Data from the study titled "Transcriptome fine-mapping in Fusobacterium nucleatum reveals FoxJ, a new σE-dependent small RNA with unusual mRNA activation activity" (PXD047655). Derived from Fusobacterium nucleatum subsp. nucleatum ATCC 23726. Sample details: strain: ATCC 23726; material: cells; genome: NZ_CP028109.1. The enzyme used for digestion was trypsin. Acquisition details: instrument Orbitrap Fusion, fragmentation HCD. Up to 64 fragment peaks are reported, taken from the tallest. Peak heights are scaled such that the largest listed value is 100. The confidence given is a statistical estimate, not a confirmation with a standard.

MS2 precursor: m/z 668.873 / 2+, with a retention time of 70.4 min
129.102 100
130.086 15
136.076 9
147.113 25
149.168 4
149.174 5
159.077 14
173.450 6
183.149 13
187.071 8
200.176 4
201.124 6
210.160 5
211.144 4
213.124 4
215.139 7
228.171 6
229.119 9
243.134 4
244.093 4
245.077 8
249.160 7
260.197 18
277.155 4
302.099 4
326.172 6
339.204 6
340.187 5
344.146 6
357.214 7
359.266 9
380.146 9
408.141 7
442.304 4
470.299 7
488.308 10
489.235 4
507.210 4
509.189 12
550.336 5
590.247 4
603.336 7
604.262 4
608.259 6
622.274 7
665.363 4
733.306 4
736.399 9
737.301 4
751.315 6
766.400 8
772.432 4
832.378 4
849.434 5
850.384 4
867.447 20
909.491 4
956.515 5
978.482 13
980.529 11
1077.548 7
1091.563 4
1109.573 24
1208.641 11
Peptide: KVEITYDEVLK, almost certain, 99%
Elemental formula: C61H101N13O20 | Intensity explained: 73% | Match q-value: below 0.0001 | Protein's organism: Fusobacterium nucleatum | Measured neutral mass: 1335.731 Da | Order not shown by the fragments: none
Ions assigned:
129.102  y1-H2O
130.086  y1-NH3
136.076  imm(Y)
147.113  y1
200.176  a2
201.124  int. VE-CO
210.160  b2-H2O
211.144  b2-NH3
215.139  int. IT
228.171  b2
229.119  int. VE
243.134  int. EI
245.077  int. DE
260.197  y2
339.204  b3-H2O
340.187  b3-NH3
344.146  int. DEV
357.214  b3
359.266  y3
380.146  int. TYD
408.141  int. YDE
442.304  a4
470.299  b4
488.308  y4
507.210  int. YDEV
509.189  int. TYDE
603.336  y5
766.400  y6
849.434  b7
867.447  y7
978.482  b8
980.529  y8
1077.548  b9
1091.563  y9-H2O
1109.573  y9
1208.641  y10
Probable co-eluting peptide: DAGDELADFAGKK, charge 2, m/z 668.82; its peaks: b2 187.071, b3 244.093, y5 550.336, y6 665.363, y7 736.399